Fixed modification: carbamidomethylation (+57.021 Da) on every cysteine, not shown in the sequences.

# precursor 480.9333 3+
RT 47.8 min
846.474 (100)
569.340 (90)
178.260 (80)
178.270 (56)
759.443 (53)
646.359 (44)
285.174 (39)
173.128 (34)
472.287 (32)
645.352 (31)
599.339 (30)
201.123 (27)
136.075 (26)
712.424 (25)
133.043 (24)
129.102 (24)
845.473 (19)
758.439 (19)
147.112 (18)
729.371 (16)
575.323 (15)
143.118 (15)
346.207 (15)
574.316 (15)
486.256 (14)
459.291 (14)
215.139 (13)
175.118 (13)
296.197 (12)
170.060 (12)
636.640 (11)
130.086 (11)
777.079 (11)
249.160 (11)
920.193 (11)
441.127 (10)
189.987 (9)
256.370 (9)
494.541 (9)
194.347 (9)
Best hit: DKELLICPPVTR
Assignment confidence: near certain
Competing matches: none close
Precursor mass error: -1.8 ppm
Share of listed intensity explained: 29%
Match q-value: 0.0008
Protein match: WD repeat-containing protein 7 (WDR7, A0A096MRX1)
Order not fixed by the main ion series: D1-L4, P9-T11
What each peak is:
133.043 imm C(cam)
175.118 y1
285.174 y5^2
472.287 y4
486.256 b4
569.340 y5
574.316 b10-18^2
599.339 b5
712.424 b6
729.371 y6
Another precursor seems to contribute: ISLADIAQK (2+, m/z 479.78): y1 147.112, b2 201.123, y3 346.207, y4 459.291, y6 645.352, y7 758.439, y8 845.473

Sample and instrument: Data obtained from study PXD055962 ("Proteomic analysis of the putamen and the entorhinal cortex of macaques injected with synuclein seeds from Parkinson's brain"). The sample: organism: Papio (baboon). Cleavage enzyme: trypsin. The instrument was Orbitrap Fusion Lumos, and the fragmentation method was HCD.